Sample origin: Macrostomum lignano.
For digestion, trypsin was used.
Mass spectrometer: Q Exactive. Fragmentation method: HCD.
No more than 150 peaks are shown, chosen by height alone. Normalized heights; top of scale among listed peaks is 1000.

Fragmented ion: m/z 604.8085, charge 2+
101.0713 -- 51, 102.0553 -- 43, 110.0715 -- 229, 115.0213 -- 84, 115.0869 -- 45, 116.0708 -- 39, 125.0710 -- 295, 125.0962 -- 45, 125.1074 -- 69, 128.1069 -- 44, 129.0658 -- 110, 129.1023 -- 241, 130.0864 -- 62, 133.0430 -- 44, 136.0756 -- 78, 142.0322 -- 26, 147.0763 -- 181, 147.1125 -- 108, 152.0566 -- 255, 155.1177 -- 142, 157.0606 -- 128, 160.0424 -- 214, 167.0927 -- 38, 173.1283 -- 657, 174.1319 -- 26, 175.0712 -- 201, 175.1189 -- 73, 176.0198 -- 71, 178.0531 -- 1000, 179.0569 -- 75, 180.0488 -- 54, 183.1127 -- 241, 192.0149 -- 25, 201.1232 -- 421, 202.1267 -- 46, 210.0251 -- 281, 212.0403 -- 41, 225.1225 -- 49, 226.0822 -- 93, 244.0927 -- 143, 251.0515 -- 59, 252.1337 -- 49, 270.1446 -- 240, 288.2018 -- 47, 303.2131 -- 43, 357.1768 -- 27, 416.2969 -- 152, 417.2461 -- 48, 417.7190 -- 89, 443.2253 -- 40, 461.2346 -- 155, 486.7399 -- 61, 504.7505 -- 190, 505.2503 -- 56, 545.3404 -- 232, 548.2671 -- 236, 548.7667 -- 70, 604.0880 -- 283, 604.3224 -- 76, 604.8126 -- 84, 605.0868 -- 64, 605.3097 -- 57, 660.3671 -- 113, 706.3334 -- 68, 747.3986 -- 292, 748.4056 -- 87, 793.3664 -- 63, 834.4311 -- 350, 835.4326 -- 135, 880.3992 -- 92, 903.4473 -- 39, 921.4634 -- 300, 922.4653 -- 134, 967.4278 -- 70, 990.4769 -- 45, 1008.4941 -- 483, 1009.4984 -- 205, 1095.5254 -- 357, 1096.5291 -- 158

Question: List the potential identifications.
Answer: LSSSSSDELRK [99%]

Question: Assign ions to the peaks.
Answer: 102.0553 immonium E, 129.1023 y_1-H2O, 130.0864 y_1-NH3, 147.0763 internal-SS-CO, 147.1125 y_1, 157.0606 internal-SS-H2O, 173.1283 a_2, 174.1319 a_2 13C, 175.0712 internal-SS, 183.1127 b_2-H2O, 201.1232 b_2, 202.1267 b_2 13C, 270.1446 b_3-H2O, 303.2131 y_2, 357.1768 b_4-H2O, 416.2969 y_3, 417.7190 y_7(2+), 461.2346 y_8(2+), 504.7505 y_9(2+), 505.2503 y_9(2+) 13C, 545.3404 y_4, 548.2671 y_10(2+), 548.7667 y_10(2+) 13C, 604.8126 parent(2+), 605.3097 parent(2+) 13C, 660.3671 y_5, 747.3986 y_6, 748.4056 y_6 13C, 834.4311 y_7, 835.4326 y_7 13C, 903.4473 y_8-H2O, 921.4634 y_8, 922.4653 y_8 13C, 990.4769 y_9-H2O, 1008.4941 y_9, 1009.4984 y_9 13C, 1095.5254 y_10, 1096.5291 y_10 13C

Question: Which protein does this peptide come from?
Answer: VWFD domain-containing protein (BOX15_Mlig008746g5, A0A267G4B8), residues 939 to 949 (other genes whose proteins hold it: 2).

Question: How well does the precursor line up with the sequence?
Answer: The calculated m/z is 604.8095, so the error is -1.7 ppm.